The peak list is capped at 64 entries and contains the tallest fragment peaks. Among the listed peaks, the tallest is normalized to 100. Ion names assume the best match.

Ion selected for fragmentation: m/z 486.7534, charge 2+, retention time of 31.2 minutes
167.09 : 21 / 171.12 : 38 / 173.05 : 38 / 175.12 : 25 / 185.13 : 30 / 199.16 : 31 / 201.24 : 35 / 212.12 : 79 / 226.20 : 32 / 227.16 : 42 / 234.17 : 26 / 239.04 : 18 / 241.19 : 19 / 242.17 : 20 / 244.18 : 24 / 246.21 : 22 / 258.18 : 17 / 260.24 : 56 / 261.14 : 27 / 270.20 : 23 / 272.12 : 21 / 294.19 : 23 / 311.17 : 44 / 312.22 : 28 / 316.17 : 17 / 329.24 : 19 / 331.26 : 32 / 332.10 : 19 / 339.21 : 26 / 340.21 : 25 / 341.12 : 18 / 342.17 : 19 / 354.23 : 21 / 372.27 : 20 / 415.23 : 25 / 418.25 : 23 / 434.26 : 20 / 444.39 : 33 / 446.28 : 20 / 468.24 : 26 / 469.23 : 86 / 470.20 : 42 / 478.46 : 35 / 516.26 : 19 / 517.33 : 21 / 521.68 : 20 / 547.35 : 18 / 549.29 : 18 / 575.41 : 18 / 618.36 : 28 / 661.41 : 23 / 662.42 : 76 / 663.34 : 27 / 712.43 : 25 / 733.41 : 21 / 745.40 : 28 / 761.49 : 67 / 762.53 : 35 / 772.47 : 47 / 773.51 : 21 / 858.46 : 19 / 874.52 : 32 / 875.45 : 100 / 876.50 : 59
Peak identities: b2 at 212.12, y2-H2O at 242.17, y2 at 260.24, b3-NH3 at 294.19, b3 at 311.17, y3 at 331.26, y4 at 446.28, y5 at 575.41, y6 at 662.42, y6 iso1 at 663.34, y7 at 761.49, y7 iso1 at 762.53, y8-NH3 at 858.46, y8 at 875.45, y8 iso1 at 876.50
Peptide call: PNVSEDALK, probability 0.99
Modifications: none
Calculated monoisotopic mass: 971.4924 Da
Mass error: -0.1 ppm
Share of listed intensity explained: 34%
Cleavages seen: 7 of 8
Observed mass: 971.492 Da
Order not fixed by the main ion series: L8-K9

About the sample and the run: An anaerobic enrichment culture dominated by Acetobacterium wieringae (with a minor Comamonas sp.) was grown on H2/bicarbonate with or without isoprene to find proteins involved in isoprene reduction to methylbutene. Label-free comparative metaproteomics of replicate cultures from both conditions was combined with metagenome-assembled genomes. Experimental condition: organism: enrichment culture (Acetobacterium wieringae and Comamonas sp.); material: cells; medium: H2/bicarbonate minimal medium; treatment: no isoprene; time: 10 days. Proteolysis: trypsin. Instrument = Orbitrap Fusion Lumos; fragmentation = HCD. Fragment masses are of low resolution, good to about 0.5 m/z.